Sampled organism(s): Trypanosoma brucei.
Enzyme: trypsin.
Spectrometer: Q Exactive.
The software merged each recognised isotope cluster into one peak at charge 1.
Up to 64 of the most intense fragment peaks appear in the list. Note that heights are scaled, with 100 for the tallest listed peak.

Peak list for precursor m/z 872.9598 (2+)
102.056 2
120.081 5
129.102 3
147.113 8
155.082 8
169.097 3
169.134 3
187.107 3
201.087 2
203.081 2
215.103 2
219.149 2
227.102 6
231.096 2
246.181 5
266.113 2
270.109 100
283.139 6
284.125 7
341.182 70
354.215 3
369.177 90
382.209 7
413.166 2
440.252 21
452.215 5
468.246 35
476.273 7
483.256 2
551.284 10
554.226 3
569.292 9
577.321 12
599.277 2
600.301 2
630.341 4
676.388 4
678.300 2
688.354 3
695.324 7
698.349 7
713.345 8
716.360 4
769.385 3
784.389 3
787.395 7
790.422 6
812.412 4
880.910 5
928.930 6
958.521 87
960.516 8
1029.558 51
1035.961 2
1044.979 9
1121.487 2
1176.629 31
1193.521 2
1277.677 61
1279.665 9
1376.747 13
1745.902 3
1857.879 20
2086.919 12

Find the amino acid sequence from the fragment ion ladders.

From precursor m/z 872.9598 and charge 2+, the neutral mass comes to 1743.905 Da.

y ladder as read from the C-terminus, with water plus a proton (19.018) as the base:
y1 147.113: +128.095 = K
y2 246.181: +99.068 = V
y4 476.273: +230.092 = a mass that would fit E + T, or M + V
y5 577.321: +101.048 = T
y6 676.388: +99.067 = V
y7 790.422: +114.034 = N
y9 958.521: +168.099 = a mass that would fit A + P
y10 1029.558: +71.037 = A
y11 1176.629: +147.071 = F
y12 1277.677: +101.048 = T
y13 1376.747: +99.070 = V
The last y ion falls 368.17 short of MH+, which corresponds to a gap of unknown composition

b-ion ladder, read starting at the N-terminus, from a single proton (1.007):
b2 155.082: +154.075 = a mass that would fit G + P
b3 270.109: +115.027 = D
b4 369.177: +99.068 = V
b5 468.246: +99.069 = V
b6 569.292: +101.046 = T
b7 716.360: +147.068 = F
b8 787.395: +71.035 = A

These singly charged ions give only part of the sequence: {154.075}DVVTFA{168.099}NVT{230.092}VK.

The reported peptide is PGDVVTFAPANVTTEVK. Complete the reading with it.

154.075 Da is PG, whose residues add up to 154.074.
168.099 Da is PA, whose residues add up to 168.090.
230.092 Da is TE, whose residues add up to 230.090.
Its calculated mass is 1743.904 Da, and the precursor gives 1743.905.

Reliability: confident, 99%
Assignments: y1 at 147.11, y2 at 246.18, y4 at 476.27, y5 at 577.32, y6 at 676.39, y7 at 790.42, y9 at 958.52, y10 at 1029.56, y11 at 1176.63, y12 at 1277.68, y13 at 1376.75, b2 at 155.08, b3 at 270.11, b4 at 369.18, b5 at 468.25, b6 at 569.29, b7 at 716.36, b8 at 787.40, y1-H2O at 129.10, y12-H2O 2+ at 630.34, b6-H2O at 551.28, b7-H2O at 698.35, b8-H2O at 769.39, a4 at 341.18, a5 at 440.25, int AP at 169.10, int DV-CO at 187.11, int DV at 215.10, int TE at 231.10, int PAN at 283.14, int PANV at 382.21, int PANVT at 483.26, Imm-E at 102.06, Imm-F at 120.08